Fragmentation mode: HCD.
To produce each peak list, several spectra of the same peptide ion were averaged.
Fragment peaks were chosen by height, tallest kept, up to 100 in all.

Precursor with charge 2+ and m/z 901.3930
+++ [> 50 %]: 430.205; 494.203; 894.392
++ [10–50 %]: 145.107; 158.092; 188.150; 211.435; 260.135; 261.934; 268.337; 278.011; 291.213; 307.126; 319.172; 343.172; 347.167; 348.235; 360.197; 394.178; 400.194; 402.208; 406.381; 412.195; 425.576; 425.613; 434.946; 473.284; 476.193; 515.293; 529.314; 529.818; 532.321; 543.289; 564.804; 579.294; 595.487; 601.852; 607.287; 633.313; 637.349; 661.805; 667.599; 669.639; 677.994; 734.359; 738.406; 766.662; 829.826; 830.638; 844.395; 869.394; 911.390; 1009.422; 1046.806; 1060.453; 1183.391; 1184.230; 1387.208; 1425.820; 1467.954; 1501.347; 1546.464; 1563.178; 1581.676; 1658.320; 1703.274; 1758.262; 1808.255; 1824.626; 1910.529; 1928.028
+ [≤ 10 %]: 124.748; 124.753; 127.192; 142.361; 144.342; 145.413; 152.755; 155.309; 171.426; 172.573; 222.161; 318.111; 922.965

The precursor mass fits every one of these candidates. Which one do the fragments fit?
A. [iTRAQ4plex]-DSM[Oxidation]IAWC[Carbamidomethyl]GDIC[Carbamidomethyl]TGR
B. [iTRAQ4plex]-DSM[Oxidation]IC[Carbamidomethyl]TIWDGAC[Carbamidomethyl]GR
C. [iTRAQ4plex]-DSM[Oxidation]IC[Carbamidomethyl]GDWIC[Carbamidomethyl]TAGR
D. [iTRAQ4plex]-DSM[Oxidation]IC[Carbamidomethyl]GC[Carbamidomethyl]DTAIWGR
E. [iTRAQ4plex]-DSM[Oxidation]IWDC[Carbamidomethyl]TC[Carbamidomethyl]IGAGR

Option E. Ion matches (b and y): 4 for A, 4 for B, 4 for C, 4 for D and 10 for E.

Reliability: 0.99
Matched peaks: [(494.20, "b3"), (894.39, "y8"), (430.21, "b3-CH4SO"), (607.29, "b4"), (360.20, "y4"), (869.39, "precursor-CH4SO^2"), (543.29, "b4-CH4SO"), (260.14, "b1"), (476.19, "b3-H2O"), (347.17, "b2"), (844.40, "b6-CH4SO"), (1009.42, "y9"), (579.29, "a4"), (633.31, "y6"), (734.36, "y7"), (343.17, "y4-NH3"), (473.28, "y5"), (319.17, "a2"), (145.11, "whole tag"), (158.09, "y1-NH3")]